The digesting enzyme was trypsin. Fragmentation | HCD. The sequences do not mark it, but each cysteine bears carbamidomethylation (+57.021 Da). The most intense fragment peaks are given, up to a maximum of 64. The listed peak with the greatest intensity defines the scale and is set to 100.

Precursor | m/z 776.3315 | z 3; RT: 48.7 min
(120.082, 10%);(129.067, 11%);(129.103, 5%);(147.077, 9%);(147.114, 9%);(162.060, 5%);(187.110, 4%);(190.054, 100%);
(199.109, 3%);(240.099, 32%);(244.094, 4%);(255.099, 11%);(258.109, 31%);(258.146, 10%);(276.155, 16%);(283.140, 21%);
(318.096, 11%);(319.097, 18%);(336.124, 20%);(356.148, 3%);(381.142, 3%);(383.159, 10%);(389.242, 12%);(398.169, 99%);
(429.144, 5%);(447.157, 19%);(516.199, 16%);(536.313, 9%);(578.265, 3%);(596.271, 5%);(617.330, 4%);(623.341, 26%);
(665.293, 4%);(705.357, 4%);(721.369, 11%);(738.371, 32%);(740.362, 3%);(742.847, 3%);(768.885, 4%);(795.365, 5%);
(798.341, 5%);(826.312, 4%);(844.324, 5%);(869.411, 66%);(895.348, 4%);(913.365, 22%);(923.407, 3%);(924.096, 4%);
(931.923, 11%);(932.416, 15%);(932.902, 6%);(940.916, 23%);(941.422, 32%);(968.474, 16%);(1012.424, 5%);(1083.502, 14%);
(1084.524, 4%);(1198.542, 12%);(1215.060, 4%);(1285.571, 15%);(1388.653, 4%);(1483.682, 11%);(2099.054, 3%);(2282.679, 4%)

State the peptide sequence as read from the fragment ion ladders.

The precursor at m/z 776.3315, charge 3+, has a neutral mass of 2325.973 Da.

In the y series, reading runs from the C-terminus and begins at water plus a proton (19.018):
y1 147.114: +128.096 = K
y2 276.155: +129.041 = E
y3 389.242: +113.087 = L/I
y4 536.313: +147.071 = F
y5 623.341: +87.028 = S
y6 738.371: +115.030 = D
y7 869.411: +131.040 = M
y8 968.474: +99.063 = V
y9 1083.502: +115.028 = D
y10 1198.542: +115.040 = D
y11 1285.571: +87.029 = S
y13 1483.682: +198.111 = possibly P + T
From: last y ion; to: whole peptide (MH+); difference: 843.30 = a gap of unknown composition

The b series goes from the N-terminus, and its starting value is a proton (1.007):
b1 190.054: +189.047 = M(+15.99) with the terminal +42.01
b2 319.097: +129.043 = E
b3 447.157: +128.060 = Q
b? 844.324: +397.167 = a gap of unknown composition

Together the steps give (ac)-M(ox)EQ{397.167}{198.111}SDDVMDSFLEK, with each open stretch written as its mass. Leu and Ile weigh the same, so both are written L.

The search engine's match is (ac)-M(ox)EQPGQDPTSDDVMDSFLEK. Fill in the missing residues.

397.167: PGQD, 397.160 by calculation
198.111: PT, 198.100 by calculation
Total: 2325.962 Da calculated, 2325.973 Da from the precursor.

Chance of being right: 99%
Explained peaks:
  190.054 b1+
  398.169 int. PGQD
  869.411 y7+
  941.422 y17++ 13C
  240.099 int. EQ-H2O
  738.371 y6+
  258.109 int. EQ
  623.341 y5+
  940.916 y17++
  283.140 int. QPG
  447.157 b3+
  319.097 b2+
  276.155 y2+
  968.474 y8+
  516.199 int. PTSDD
  1285.571 y11+
  932.416 y17-NH3++
  1083.502 y9+
  1198.542 y10+
  389.242 y3+
  1483.682 y13+
  931.923 y17-H2O++
  318.096 int. SDD
  255.099 b2-CH4SO+
  258.146 y2-H2O+
  383.159 b3-CH4SO+
  120.082 immonium F
  147.114 y1+
  536.313 y4+
  429.144 b3-H2O+
  129.103 y1-H2O+
  162.060 a1+
  844.324 b7+
  596.271 int. PGQDPT
  665.293 b6-CH4SO+
  826.312 b7-H2O+
  244.094 int. QD
  199.109 int. PT